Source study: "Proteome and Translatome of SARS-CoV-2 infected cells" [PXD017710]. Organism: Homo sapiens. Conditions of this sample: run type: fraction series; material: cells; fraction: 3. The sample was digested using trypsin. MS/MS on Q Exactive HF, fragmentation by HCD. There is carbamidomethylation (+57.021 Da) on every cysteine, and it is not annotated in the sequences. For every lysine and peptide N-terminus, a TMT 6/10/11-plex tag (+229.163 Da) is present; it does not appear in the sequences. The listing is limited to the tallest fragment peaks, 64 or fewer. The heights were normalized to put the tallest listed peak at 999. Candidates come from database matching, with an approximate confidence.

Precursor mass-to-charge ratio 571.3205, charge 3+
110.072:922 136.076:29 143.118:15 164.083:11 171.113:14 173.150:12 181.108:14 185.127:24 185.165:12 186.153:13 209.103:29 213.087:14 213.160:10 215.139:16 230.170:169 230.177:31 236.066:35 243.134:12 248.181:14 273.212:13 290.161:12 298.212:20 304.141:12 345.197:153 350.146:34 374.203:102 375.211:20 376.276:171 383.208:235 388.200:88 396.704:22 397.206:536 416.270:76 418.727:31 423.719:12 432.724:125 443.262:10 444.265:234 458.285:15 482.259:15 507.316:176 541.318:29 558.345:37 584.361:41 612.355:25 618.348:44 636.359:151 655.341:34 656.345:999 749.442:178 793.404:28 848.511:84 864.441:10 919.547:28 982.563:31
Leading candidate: DVPDHAVLEMK [99%]
Molecular formula: C70[13C]8H128N16[15N]2O22S; Share of listed intensity explained: 84%; Backbone bonds with an ion: 10 of 10; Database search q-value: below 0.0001; Protein match: Heterogeneous nuclear ribonucleoprotein U-like protein 1 (HNRNPUL1, Q9BUJ2); Location: 552-562; Measured neutral mass: 1710.940 Da
Labelled peaks: H immonium (110.072), internal-AV-28 (143.118), internal-AV (171.113), internal-HA-28 (181.108), internal-VL-28 (185.165), internal-HA (209.103), internal-PD (213.087), internal-VL (213.160), internal-LE-28 (215.139), tag ion (230.170), internal-LE (243.134), b1 (345.197), internal-PDH (350.146), y1 (376.276), b5-18^2+ (388.200), b5^2+ (397.206), a2 (416.270), b6-18^2+ (423.719), b6^2+ (432.724), b2 (444.265), b7^2+ (482.259), y2 (507.316), b3 (541.318), y3-18 (618.348), y3 (636.359), b4 (656.345), y4 (749.442), b5 (793.404), y5 (848.511), b6 (864.441), y6 (919.547)